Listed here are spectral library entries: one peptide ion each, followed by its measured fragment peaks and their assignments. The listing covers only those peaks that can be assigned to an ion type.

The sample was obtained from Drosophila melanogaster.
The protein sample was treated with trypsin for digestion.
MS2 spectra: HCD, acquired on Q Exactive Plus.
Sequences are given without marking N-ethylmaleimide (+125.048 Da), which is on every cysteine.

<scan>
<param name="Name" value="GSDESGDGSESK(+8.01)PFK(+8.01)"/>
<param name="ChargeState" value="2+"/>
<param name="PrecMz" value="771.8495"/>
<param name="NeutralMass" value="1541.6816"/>
<mz_values>137.117 145.061 155.127 242.077 245.077 260.088 302.196 332.109 361.136 371.120 389.131 399.249 458.152 476.163 515.174 533.184 534.270 535.357 577.787 622.390 630.201 633.303 642.309 648.211 699.822 743.340 751.433 762.844 838.464 895.486 903.297 1010.513 1067.535 1144.451 1154.567 1283.611 1388.575</mz_values>
<intensity_values>15.2 11.1 25.1 36.3 37.9 27.4 10.9 13.6 15.7 13.9 23.6 100.0 11.8 15.0 9.9 7.9 7.5 10.5 26.4 23.0 7.8 21.8 33.5 16.4 33.2 10.3 10.6 61.9 13.1 52.3 7.7 24.0 66.5 11.6 70.6 9.1 7.5</intensity_values>
<annotation>"y1-H2O" "b2" "y1" "b3-H2O" "internal-DE" "b3" "y2" "internal-SDE" "a4" "b4-H2O" "b4" "y3" "b5-H2O" "b5" "b6-H2O" "b6" "y10 2+" "y4" "y11 2+" "y5" "b7-H2O" "y12-H2O 2+" "y12 2+" "b7" "y13 2+" "y14 2+" "y6" "precursor-H2O 2+" "y7" "y8" "b10-H2O" "y9" "y10" "b12" "y11" "y12" "b14"</annotation>
</scan>
Reliability: secure, 99%

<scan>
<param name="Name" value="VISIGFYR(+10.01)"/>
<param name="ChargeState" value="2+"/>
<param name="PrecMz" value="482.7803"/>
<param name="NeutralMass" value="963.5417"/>
<mz_values>72.082 86.097 120.081 136.076 173.129 185.128 185.165 201.123 213.160 282.181 300.192 552.281 665.365 752.397 865.478</mz_values>
<intensity_values>22.9 100.0 6.9 10.9 5.0 4.4 60.7 3.7 18.5 5.9 4.2 16.0 6.7 59.9 3.0</intensity_values>
<annotation>"Imm-V" "Imm-L/I" "Imm-F" "Imm-Y" "internal-IS-CO" "y1" "a2" "internal-IS" "b2" "b3-H2O" "b3" "y4" "y5" "y6" "y7"</annotation>
</scan>
Reliability: secure, 99%

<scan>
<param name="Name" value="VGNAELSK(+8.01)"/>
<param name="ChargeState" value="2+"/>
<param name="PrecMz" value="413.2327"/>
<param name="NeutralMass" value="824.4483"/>
<mz_values>72.082 84.045 86.097 87.056 102.055 129.103 137.117 155.127 157.097 242.159 355.244 555.323 669.367 709.361 726.387</mz_values>
<intensity_values>100.0 4.8 17.2 5.4 2.8 19.8 9.0 4.8 14.7 11.9 3.7 4.5 6.1 2.3 15.8</intensity_values>
<annotation>"Imm-V" "Imm-E-H2O" "Imm-L/I" "Imm-N" "Imm-E" "a2" "y1-H2O" "y1" "b2" "y2" "y3" "y5" "y6" "y7-NH3" "y7"</annotation>
</scan>
Reliability: secure, 99%

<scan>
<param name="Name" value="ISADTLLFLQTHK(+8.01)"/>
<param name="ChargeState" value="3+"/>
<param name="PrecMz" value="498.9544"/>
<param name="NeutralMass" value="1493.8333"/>
<mz_values>120.081 131.082 137.117 155.127 159.077 173.129 183.113 201.124 215.139 274.104 288.119 292.186 375.151 393.234 470.225 488.236 521.293 554.835 583.309 601.320 612.349 634.377 647.867 691.382 781.445 894.529 1007.613</mz_values>
<intensity_values>46.4 16.5 29.3 19.2 17.0 44.6 10.6 30.4 12.3 14.4 18.4 19.6 22.2 23.6 27.9 25.0 22.8 10.8 12.7 13.3 17.2 44.3 22.6 44.8 100.0 70.4 18.3</intensity_values>
<annotation>"Imm-F" "internal-SA-CO" "y1-H2O" "y1" "internal-SA" "a2" "b2-H2O" "b2" "internal-TL" "internal-SAD" "internal-ADT" "y2" "internal-SADT" "y3" "b5-H2O" "b5" "y4" "y9 2+" "b6-H2O" "b6" "y10 2+" "y5" "y11 2+" "y12 2+" "y6" "y7" "y8"</annotation>
</scan>
Reliability: secure, 99%